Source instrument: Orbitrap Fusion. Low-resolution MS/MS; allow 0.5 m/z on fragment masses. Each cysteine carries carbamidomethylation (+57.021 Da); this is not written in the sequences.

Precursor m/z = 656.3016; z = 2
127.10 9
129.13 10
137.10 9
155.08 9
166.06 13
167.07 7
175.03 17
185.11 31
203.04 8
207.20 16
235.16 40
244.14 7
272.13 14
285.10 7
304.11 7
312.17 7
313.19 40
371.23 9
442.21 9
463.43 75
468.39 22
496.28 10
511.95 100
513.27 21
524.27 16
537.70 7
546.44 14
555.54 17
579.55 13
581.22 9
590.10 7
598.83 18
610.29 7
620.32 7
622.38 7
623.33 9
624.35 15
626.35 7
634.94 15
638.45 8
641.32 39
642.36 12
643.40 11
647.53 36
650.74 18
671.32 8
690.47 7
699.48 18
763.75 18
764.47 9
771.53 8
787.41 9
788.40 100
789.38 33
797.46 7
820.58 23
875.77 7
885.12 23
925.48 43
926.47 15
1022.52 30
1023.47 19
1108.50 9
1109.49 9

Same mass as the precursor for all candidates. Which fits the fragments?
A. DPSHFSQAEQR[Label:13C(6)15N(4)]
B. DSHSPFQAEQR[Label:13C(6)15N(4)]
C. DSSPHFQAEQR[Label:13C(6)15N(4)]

Choose C, DSSPHFQAEQR[Label:13C(6)15N(4)].

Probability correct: 99%
Explained peaks: a2 = 175.03, y1 = 185.11, b2 = 203.04, b3-H2O = 272.13, y5-H2O 2+ = 312.17, y2 = 313.19, y3 = 442.21, y7 2+ = 463.43, y4-NH3 = 496.28, y8 2+ = 511.95, y4 = 513.27, b5 = 524.27, y9-H2O 2+ = 546.44, y10 2+ = 598.83, y5-H2O = 623.33, y5-NH3 = 624.35, y5 = 641.32, y5 isotope = 642.36, precursor-H2O 2+ = 647.53, b6 = 671.32, y6 = 788.40, y6 isotope = 789.38, y7 = 925.48, y7 isotope = 926.47, y8 = 1022.52, y8 isotope = 1023.47